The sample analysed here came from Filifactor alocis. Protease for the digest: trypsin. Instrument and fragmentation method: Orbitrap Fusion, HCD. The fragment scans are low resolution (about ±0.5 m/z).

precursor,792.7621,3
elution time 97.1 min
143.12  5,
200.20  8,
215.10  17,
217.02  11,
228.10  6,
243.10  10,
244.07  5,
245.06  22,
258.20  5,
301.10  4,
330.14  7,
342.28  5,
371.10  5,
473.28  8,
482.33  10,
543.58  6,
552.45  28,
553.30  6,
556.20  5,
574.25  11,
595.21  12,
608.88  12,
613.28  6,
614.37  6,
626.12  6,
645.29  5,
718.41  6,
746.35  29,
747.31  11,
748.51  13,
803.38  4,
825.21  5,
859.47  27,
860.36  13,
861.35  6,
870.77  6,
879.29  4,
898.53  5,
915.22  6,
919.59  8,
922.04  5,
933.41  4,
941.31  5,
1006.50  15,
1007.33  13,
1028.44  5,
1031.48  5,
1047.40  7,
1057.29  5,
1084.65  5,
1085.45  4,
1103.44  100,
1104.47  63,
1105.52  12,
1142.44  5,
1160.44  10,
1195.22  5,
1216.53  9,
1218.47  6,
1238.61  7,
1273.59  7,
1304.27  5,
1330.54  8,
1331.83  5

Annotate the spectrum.
a2: 215.10
b2: 243.10
y3: 301.10
b3: 330.14
y5: 473.28
y11++: 552.45
y6-H2O: 556.20
y6: 574.25
y12++: 608.88
b6-H2O: 613.28
y7: 645.29
b7: 718.41
y8: 746.35
y8 isotope: 747.31
y9: 859.47
y9 isotope: 860.36
b9: 933.41
y10: 1006.50
b10-H2O: 1028.44
y11: 1103.44
y11 isotope: 1104.47
b11-H2O: 1142.44
b11: 1160.44
y12: 1216.53
b12: 1273.59
y13: 1330.54

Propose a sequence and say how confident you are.
ELSSTLSTNINLPFITATATGPK
How sure: confident, 99%

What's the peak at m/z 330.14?
mz=330.14; ion=b3; description=the first 3 residues (ELS), charge 1+